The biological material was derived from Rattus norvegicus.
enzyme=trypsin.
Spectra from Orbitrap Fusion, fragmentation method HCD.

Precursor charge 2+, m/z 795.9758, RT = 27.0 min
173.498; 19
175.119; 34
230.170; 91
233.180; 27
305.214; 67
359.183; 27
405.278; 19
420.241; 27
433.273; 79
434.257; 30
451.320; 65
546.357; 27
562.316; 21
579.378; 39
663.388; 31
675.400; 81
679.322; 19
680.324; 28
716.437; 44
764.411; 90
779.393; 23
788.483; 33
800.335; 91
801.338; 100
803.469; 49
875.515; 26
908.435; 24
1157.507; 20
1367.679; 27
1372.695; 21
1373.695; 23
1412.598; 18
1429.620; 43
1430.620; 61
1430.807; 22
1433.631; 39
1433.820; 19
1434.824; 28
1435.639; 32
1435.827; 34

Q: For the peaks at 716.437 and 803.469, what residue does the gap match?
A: A gap of 87.032 fits serine (S), residue mass 87.032.

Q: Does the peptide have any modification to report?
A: Yes, the following: a TMTpro tag on the N-terminus and a TMTpro tag on K8.

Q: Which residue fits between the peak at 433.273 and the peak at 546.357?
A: The gap amounts to 113.084; the matching residue is leucine or isoleucine (L/I) at residue mass 113.084.

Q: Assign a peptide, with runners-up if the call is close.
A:
1) (tmtpro)-QLEISHQK(tmtpro) - 99%

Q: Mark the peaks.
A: 451.320 is y1; 579.378 is y2; 716.437 is y3; 803.469 is y4; 433.273 is b1; 546.357 is b2; 675.400 is b3; 788.483 is b4; 875.515 is b5; 405.278 is a1; 305.214 is tag ion

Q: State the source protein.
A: Alpha-2-macroglobulin receptor-associated protein (Lrpap1, Q99068), residues 300 to 307.

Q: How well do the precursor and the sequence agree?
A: Since the calculated m/z is 795.9766, the error works out to -1.0 ppm.

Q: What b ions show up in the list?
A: b1, b2, b3, b4 and b5.